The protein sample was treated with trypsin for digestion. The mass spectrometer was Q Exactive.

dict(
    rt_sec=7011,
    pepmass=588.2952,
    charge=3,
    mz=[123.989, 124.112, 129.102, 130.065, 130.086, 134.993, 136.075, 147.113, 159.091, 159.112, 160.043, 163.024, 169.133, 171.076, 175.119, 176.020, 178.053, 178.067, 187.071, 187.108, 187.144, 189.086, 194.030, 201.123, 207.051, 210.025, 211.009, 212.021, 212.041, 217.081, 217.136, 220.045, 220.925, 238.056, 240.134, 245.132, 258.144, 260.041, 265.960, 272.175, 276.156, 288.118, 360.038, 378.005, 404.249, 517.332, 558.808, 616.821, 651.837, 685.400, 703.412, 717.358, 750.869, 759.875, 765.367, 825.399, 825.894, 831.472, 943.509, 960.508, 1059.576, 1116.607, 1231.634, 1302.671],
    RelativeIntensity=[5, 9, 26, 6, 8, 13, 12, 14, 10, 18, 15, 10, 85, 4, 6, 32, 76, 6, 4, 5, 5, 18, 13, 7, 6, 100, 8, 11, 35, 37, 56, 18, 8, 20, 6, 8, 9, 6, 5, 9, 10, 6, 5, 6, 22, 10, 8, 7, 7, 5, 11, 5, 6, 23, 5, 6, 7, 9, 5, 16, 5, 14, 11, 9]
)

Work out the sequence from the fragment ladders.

The precursor is at m/z 588.2952, its charge is 3+, and its neutral mass is 1761.864 Da.

y series, read from the C-terminus, starting from water plus a proton (19.018):
y1 147.113: +128.095 = K
y2 276.156: +129.043 = E
y3 404.249: +128.093 = K
y4 517.332: +113.083 = L/I
y5 703.412: +186.080 = W
y6 831.472: +128.060 = Q
y7 960.508: +129.036 = E
y8 1059.576: +99.068 = V
y9 1116.607: +57.031 = G
y10 1231.634: +115.027 = D
y11 1302.671: +71.037 = A
End of the y ladder to MH+: 460.20 = a gap, left open

Combined: [460.20]ADGVEQWLKEK. These steps give only the mass of each gap. Any L could be I.

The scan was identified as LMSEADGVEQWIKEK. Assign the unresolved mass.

The gap of 460.20 is LMSE, calculated 460.199.
Whole peptide: calculated 1761.861 Da, measured 1761.864.

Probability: 99%
Fragment ions: 129.102: y1-H2O+ | 130.086: y1-NH3+ | 147.113: y1+ | 159.091: immonium W | 217.136: a2+ | 245.132: b2+ | 258.144: y2-H2O+ | 276.156: y2+ | 288.118: SEA internal | 404.249: y3+ | 517.332: y4+ | 558.808: y9++ | 651.837: y11++ | 685.400: y5-H2O+ | 703.412: y5+ | 750.869: y13-H2O++ | 759.875: y13++ | 825.399: y14++ | 825.894: y14++ isotope | 831.472: y6+ | 960.508: y7+ | 1059.576: y8+ | 1116.607: y9+ | 1231.634: y10+ | 1302.671: y11+